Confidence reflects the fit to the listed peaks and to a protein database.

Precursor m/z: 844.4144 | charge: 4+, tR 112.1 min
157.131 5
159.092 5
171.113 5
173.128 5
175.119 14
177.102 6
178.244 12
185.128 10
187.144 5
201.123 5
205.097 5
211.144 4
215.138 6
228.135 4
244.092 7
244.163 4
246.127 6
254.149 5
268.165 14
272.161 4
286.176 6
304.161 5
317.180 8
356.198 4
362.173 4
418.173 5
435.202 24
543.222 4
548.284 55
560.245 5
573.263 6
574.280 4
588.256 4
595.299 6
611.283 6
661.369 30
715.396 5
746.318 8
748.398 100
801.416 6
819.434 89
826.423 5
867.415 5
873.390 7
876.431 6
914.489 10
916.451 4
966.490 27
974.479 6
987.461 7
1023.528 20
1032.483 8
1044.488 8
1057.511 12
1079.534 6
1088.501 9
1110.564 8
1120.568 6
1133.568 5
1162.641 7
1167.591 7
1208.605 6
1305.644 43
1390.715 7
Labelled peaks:
157.131 a2
171.113 GL internal
173.128 SL-CO internal
175.119 y1
177.102 GF-CO internal
185.128 b2
201.123 SL internal
205.097 GF internal
244.092 DQ internal
272.161 a3
304.161 y2
418.173 y3-NH3
435.202 y3
548.284 y4
588.256 b5
661.369 y5
746.318 b7
748.398 y6
801.416 y7-H2O
819.434 y7
966.490 y8
987.461 b9
1023.528 y9
1044.488 b10
1110.564 y10
1167.591 y11
Candidate peptides:
- LADQC(cam)TGLQGFLIFHSFGGGTGSGFASLLMER, very strong
Modifications: carbamidomethylation on C5
Molecular formula: C150H228N40O45S2
Monoisotopic mass: 3373.6224 Da
Share of listed intensity explained: 63%
Measured neutral mass: 3373.628 Da

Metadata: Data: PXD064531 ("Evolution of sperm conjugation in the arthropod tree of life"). The protease used was trypsin. The mass spectrometer used for acquisition was Orbitrap Fusion Lumos.